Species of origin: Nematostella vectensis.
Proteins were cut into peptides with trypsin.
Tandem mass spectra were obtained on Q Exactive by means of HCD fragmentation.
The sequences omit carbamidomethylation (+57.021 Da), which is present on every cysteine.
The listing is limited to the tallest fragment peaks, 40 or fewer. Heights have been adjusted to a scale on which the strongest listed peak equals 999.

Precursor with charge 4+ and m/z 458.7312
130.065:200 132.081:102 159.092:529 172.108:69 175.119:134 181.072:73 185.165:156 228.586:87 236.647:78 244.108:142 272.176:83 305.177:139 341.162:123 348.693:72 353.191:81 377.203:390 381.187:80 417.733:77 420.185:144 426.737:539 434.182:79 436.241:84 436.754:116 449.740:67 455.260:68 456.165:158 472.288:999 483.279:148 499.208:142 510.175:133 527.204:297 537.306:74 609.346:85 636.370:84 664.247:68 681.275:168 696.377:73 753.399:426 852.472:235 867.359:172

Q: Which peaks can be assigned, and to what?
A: y1+ +R at 175.119, y4+ +PSL at 472.288, y4++ at 236.647, y5+ +H at 609.346, y5++ at 305.177, y6+ +S at 696.377, y6++ at 348.693, y7+ +G at 753.399, y7++ at 377.203, y8+ +V at 852.472, y8++ at 426.737, y9++ +I at 483.279, b4+ at 456.165, b4++ at 228.586, b5+ +A at 527.204, b7+ +PG at 681.275, b8+ +W at 867.359, b8++ at 434.182, y4-NH3+ at 455.260, y8-H2O++ at 417.733, a5+ at 499.208, int. GW at 244.108, int. PGW at 341.162, int. VGSH at 381.187, immonium W at 159.092

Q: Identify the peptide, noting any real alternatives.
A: CGTHAPGWIVGSHPSLR (0.99)

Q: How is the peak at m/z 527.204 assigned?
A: The identity of the m/z 527.204 peak is b5+: the first 5 residues (CGTHA), charge 1+.

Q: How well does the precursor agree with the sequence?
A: Calculation gives m/z 458.7310, hence an error of +0.5 ppm.

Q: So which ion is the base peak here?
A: m/z 472.288 is due to y4+, that is, the last 4 residues (PSLR), charge 1+.

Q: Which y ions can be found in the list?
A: y1, y4, y5, y6, y7, y8 and y9.